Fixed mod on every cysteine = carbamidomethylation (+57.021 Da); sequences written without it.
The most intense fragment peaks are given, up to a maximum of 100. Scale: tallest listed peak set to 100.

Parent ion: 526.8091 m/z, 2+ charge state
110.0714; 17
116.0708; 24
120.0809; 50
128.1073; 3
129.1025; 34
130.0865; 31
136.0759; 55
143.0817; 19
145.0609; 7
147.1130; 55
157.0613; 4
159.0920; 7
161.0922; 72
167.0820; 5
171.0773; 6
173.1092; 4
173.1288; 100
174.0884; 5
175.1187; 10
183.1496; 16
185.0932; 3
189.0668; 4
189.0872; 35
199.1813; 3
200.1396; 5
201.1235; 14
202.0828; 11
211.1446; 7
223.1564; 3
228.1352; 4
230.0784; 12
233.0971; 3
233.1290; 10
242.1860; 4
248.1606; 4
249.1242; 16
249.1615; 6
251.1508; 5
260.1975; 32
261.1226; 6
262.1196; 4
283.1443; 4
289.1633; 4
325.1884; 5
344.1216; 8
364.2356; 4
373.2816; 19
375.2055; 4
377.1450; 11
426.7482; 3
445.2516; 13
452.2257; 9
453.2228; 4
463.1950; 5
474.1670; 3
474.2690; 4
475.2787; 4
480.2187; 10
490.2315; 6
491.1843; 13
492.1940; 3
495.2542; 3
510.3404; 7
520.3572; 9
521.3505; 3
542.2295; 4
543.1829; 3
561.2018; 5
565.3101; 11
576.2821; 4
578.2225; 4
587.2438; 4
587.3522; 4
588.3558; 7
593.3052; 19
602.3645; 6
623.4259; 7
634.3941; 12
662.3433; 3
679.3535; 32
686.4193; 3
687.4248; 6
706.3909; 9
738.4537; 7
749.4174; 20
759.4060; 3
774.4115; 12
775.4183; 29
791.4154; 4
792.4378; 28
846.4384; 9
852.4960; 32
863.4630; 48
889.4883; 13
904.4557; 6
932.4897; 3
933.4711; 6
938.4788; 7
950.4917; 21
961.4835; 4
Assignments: imm(H) at 110.0714, y1-18 at 129.1025, y1-17 at 130.0865, y1 at 147.1130, a2 at 173.1288, b2 at 201.1235, y2-18 at 242.1860, y2 at 260.1975, int. LHL at 364.2356, y3 at 373.2816, y7(2+) at 426.7482, int. NDLH at 480.2187, y4 at 510.3404, y5 at 623.4259, y6 at 738.4537, b7-18 at 775.4183, y7 at 852.4960
Candidate: SINDLHLIK
Probability: 0.99
Modified residues: none; Chemical formula: C47H81N13O14; Precursor mass error: +1.0 ppm; Share of listed intensity explained: 32%; Cleavages seen: 7 of 8; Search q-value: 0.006; Precursor neutral mass: 1051.604 Da; Stretches of unproven order: S1-I2
Probably mixed in: YPLNLYNR (2+, m/z 526.78): y1 at 175.1187, b2 at 261.1226, y2 at 289.1633, y3 at 452.2257, y4 at 565.3101, y5 at 679.3535, y6 at 792.4378, y7 at 889.4883

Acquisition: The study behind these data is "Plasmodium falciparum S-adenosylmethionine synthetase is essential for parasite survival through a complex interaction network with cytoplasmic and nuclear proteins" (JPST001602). Cleavage enzyme: trypsin. Fragmentation | HCD.